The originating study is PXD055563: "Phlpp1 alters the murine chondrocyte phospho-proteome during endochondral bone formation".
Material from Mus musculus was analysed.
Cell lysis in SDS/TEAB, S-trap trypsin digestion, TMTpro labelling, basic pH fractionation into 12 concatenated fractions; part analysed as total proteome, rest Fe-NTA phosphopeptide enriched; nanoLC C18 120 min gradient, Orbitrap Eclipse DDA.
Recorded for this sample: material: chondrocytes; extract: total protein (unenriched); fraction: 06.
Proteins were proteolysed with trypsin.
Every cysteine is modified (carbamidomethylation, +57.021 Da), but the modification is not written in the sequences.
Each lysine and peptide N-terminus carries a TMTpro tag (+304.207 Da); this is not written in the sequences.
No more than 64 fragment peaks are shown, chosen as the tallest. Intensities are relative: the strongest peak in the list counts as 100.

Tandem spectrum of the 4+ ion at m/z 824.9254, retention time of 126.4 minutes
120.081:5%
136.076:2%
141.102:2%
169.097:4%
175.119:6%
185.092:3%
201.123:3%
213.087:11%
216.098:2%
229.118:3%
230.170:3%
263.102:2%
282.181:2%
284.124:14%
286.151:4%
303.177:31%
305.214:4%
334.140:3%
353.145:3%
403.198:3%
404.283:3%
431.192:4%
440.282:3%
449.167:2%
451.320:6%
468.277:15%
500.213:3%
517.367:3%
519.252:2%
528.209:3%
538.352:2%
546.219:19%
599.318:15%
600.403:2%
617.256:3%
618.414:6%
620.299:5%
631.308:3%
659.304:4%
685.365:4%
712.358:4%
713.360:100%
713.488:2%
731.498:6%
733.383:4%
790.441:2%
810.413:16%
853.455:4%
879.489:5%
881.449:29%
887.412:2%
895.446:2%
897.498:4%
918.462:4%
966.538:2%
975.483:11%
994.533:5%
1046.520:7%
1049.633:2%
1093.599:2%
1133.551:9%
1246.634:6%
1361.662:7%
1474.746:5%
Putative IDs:
#1 YMNPAIVAPDAFDIIDLSAGGQLTTDQR [99%]
Formula: C139[13C]7H231N35[15N]2O47S | Precursor mass error: +0.2 ppm | Bonds covered: 19 of 27 | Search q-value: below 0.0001 | Species: Mus musculus
Ions assigned: b3 (713.360), y2 (303.177), b5 (881.449), internal-PDAFD (546.219), b4 (810.413), b2 (599.318), b1 (468.277), internal-APD (284.124), internal-PD (213.087), y9 (975.483), y11 (1133.551), y10 (1046.520), y13 (1361.662), y1 (175.119), y12 (1246.634), b6 (994.533), y5 (620.299), immonium F (120.081), y14 (1474.746), a5 (853.455), y8 (918.462), y6 (733.383), intact tag (305.214), y2-NH3 (286.151), internal-PDAFDI (659.304), a3 (685.365), internal-PA (169.097), internal-PDAF (431.192), a1 (440.282), internal-PD-CO (185.092), internal-DAF (334.140), internal-LS (201.123), internal-DI (229.118), a6 (966.538), internal-PA-CO (141.102), immonium Y (136.076), internal-FD (263.102), internal-SAG (216.098), internal-PAI (282.181), b7 (1093.599), internal-DAFD (449.167), y4 (519.252)